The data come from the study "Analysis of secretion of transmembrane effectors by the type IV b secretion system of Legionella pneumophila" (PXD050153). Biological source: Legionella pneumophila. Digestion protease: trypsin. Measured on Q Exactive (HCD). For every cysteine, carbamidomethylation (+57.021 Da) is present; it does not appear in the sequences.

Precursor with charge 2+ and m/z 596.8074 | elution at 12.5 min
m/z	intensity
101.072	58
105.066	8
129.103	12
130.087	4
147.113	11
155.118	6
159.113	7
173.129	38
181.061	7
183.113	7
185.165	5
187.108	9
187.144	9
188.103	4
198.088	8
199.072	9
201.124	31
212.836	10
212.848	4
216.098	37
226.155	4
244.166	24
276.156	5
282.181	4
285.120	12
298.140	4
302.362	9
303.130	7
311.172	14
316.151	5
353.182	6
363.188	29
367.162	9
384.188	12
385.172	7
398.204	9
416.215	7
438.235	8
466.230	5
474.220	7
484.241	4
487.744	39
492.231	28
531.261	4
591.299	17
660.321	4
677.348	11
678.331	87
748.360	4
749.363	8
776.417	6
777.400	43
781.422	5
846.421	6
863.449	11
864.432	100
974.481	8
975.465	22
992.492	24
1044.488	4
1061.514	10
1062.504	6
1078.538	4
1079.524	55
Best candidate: ISQSVSVESQ[Deamidated]K - secure, 99%
Monoisotopic mass: 1191.5983 Da
Bonds covered: 10 of 10
Peak annotations: immonium Q 101.072 | y1-18 129.103 | y1-17 130.087 | y1 147.113 | internal-SV-28 159.113 | a2 173.129 | b2-18 183.113 | internal-SV 187.108 | internal-SQ-28 188.103 | internal-SQ-18 198.088 | b2 201.124 | internal-SQ 216.098 | y2 276.156 | internal-SQS-18 285.120 | internal-SVE-18 298.140 | internal-SQS 303.130 | b3-18 311.172 | internal-SVE 316.151 | y3 363.188 | b4-18 398.204 | b4 416.215 | y4-18 474.220 | y9-18(2+) 487.744 | y4 492.231 | y10-18(2+) 531.261 | y5 591.299 | y6-18 660.321 | y6 678.331 | y7 777.400 | y8-18 846.421 | y8 864.432 | y9-18 974.481 | y9-17 975.465 | y9 992.492 | y10-18 1061.514 | y10-17 1062.504 | y10 1079.524